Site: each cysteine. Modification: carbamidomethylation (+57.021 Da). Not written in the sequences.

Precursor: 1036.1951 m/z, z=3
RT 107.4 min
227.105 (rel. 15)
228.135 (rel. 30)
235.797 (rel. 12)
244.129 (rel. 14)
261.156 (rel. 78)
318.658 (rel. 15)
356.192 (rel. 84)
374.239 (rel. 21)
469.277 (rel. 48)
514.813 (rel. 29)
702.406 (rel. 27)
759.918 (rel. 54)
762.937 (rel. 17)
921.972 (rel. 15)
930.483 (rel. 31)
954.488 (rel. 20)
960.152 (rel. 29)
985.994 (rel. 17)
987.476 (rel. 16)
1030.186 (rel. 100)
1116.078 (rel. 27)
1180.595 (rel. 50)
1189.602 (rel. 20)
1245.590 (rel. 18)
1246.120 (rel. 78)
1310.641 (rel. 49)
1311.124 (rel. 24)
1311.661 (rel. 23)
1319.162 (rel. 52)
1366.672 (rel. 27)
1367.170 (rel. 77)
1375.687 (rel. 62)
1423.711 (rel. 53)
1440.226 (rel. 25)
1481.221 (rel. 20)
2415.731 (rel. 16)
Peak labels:
ion	m/z
y2 +NK	261.156
y3 +L	374.239
y9++	514.813
y12++ +LFD	702.406
y13++ +D	759.918
y16++ +PED	930.483
y19++ +N[+0.9840]KQ	1116.078
y20++ +E	1180.595
y21++ +M	1246.120
y24++ +QLF	1440.226
b2 +NL	228.135
b3 +Q	356.192
b4 +L	469.277
b22++	1310.641
b23++ +I	1367.170
b24++ +L	1423.711
y2-NH3	244.129
y16-NH3++	921.972
y17-NH3++	985.994
y22-NH3++	1311.124
precursor-H2O+++	1030.186
internal PE	227.105
Top candidate: NLQLFMEN[+0.9840]KQPEDDLFDRLNTGILNK
How sure: toss-up
Lower-ranked matches: NLQLFMENKQ[+0.9840]PEDDLFDRLNTGILNK [long shot]
The site of the modification is ambiguous.
Taxon: Homo sapiens; Precursor neutral mass: 3105.563 Da

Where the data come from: The sample material stems from Homo sapiens. Recorded for this sample: strain: U2OS; extract: His10-SUMO-2 conjugate purification (denaturing). The proteins underwent trypsin digestion. Fragment ions were generated by HCD.